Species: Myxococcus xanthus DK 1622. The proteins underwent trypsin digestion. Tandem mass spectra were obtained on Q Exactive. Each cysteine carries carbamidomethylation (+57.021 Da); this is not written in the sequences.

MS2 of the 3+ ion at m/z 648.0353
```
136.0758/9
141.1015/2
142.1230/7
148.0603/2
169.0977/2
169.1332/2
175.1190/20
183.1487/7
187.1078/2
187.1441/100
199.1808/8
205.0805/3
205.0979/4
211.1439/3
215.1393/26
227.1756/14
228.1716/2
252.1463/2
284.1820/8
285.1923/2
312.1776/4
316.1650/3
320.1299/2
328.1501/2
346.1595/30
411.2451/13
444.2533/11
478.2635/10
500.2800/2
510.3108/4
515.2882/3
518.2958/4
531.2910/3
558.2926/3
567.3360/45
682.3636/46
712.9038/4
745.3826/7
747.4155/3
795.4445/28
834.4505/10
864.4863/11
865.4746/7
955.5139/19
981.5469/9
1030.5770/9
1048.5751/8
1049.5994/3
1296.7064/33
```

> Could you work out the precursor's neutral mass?
1941.084 Da, obtained as 3 × (m/z − 1.00728).

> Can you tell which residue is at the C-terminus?
R, arginine.

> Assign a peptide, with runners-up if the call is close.
TIFGVKPFASVLDGVVHR
Assignment confidence: 0.99

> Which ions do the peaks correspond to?
169.10 is int(SV-H2O), 175.12 is y1, 187.11 is int(SV), 187.14 is a2, 205.10 is int(FG), 215.14 is b2, 228.17 is int(VK), 285.19 is int(GVK), 312.18 is y2, 316.17 is int(PFA), 411.25 is y3, 510.31 is y4, 518.30 is b5, 567.34 is y5, 682.36 is y6, 712.90 is y13^2+, 795.44 is y7, 864.49 is y16^2+, 981.55 is y9, 1030.58 is b10-H2O, 1048.58 is b10, 1296.71 is y12

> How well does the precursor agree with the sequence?
Calculation gives m/z 648.0351, hence an error of +0.2 ppm.

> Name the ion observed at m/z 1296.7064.
That peak, m/z 1296.7064, is y12: the last 12 residues (PFASVLDGVVHR), charge 1+.

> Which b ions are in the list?
b2, b5 and b10.